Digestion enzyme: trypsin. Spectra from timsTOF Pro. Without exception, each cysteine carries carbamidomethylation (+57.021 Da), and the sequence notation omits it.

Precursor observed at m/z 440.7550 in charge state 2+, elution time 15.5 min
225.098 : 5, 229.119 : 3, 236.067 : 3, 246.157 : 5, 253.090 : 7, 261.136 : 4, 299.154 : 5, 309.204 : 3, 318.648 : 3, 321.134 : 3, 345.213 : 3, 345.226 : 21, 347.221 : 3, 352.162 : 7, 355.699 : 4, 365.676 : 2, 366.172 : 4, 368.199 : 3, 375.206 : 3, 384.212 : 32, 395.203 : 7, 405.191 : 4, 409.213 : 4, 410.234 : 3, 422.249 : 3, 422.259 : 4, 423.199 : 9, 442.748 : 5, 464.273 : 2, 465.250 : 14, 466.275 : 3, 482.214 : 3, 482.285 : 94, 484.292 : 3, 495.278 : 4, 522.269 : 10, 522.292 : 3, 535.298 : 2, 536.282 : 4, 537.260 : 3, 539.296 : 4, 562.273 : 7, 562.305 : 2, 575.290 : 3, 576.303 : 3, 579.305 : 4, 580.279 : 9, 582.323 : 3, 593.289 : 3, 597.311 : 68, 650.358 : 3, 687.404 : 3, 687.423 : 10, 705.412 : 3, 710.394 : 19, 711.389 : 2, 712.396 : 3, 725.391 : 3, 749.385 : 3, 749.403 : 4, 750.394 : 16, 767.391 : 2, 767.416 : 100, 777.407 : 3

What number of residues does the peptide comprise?
It contains 8 residues.

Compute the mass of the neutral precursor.
879.495 Da = 2 × (m/z − 1.00728).

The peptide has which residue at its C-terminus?
Arginine [R].

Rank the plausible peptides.
#1 IGIDHVAR (confidence 99%)

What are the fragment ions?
[(767.416, "y7"), (482.285, "y4"), (597.311, "y5"), (384.212, "y7(2+)"), (345.226, "y3"), (710.394, "y6"), (750.394, "y7-NH3"), (465.250, "internal-IDHV"), (580.279, "y5-NH3"), (423.199, "internal-GIDH"), (352.162, "internal-DHV"), (246.157, "y2"), (355.699, "y6(2+)"), (749.403, "y7-H2O"), (536.282, "b5"), (579.305, "y5-H2O"), (375.206, "y7-H2O(2+)"), (229.119, "internal-ID"), (464.273, "y4-H2O")]

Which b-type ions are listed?
b5.

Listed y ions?
y2, y3, y4, y5, y6 and y7.

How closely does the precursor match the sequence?
The expected m/z is 440.7536, making the error +3.2 ppm.